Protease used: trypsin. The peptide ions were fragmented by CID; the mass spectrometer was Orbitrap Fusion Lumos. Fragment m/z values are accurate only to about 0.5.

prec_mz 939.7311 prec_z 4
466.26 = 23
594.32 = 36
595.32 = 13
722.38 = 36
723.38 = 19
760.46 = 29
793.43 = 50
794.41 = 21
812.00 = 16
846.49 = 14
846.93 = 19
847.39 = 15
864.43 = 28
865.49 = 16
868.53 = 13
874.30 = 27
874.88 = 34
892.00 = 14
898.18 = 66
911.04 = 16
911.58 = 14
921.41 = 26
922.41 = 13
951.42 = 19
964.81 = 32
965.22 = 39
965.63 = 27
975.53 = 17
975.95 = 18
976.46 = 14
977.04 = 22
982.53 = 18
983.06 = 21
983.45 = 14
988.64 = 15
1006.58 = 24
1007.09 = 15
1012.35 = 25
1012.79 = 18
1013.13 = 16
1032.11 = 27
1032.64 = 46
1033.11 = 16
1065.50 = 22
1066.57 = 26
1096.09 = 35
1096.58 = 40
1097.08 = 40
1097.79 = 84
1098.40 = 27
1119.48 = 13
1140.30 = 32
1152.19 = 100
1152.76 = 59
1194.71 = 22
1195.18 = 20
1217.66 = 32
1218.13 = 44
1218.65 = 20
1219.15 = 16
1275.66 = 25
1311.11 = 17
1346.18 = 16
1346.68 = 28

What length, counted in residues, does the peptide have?
Residue count: 29.

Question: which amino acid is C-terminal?
The residue is arginine (R).

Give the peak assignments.
466.26 is y3, 594.32 is y4, 722.38 is y5, 793.43 is y6, 864.43 is y7, 951.42 is y8, 1065.50 is y9, 921.41 is b6, 911.04 is b11++, 975.53 is b12++, 1032.11 is b13++, 1096.58 is b14++, 1218.13 is b17++, 1275.66 is b18++, 1311.11 is b19++, 1346.68 is b20++, 1119.48 is y10-NH3, 846.49 is b10++ or y7-H2O, 847.39 is y16++ or y7-NH3, 595.32 is y4 iso1, 723.38 is y5 iso1, 794.41 is y6 iso1, 865.49 is y7 iso1, 922.41 is b6 iso1

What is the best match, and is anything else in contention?
[+304.2071]-QSGQTDPLQK[+304.2071]EELQSGVDAANSAAQQYQR (very strong, 99%)